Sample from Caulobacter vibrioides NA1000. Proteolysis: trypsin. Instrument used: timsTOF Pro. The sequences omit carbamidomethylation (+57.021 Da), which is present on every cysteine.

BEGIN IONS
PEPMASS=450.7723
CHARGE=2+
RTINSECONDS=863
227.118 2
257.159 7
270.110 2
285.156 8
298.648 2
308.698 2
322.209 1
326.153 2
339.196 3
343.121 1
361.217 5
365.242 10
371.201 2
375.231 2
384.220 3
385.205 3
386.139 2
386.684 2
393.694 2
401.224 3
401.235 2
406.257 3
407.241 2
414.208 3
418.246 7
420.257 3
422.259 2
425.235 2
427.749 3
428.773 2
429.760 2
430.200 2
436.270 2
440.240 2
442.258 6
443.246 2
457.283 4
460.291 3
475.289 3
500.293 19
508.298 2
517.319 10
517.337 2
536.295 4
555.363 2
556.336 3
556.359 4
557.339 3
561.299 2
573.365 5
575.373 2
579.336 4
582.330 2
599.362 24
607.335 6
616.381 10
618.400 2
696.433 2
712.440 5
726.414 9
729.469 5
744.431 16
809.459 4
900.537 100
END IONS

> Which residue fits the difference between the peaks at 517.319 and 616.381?
The step is 99.062; valine (V) has residue mass 99.068 and matches it.

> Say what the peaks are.
900.54 -> precursor; 599.36 -> y5-NH3; 500.29 -> y4-NH3; 517.32 -> y4; 616.38 -> y5; 365.24 -> y6++; 726.41 -> b7; 285.16 -> b3; 257.16 -> a3; 418.25 -> y3; 442.26 -> precursor-NH3++; 712.44 -> y6-NH3; 729.47 -> y6; 401.22 -> y3-NH3; 384.22 -> b4; 308.70 -> y5++; 422.26 -> y7++

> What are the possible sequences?
1. GNIVVSRR: high, 99%

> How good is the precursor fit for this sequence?
m/z calculated: 450.7723. Resulting error: -0.1 ppm.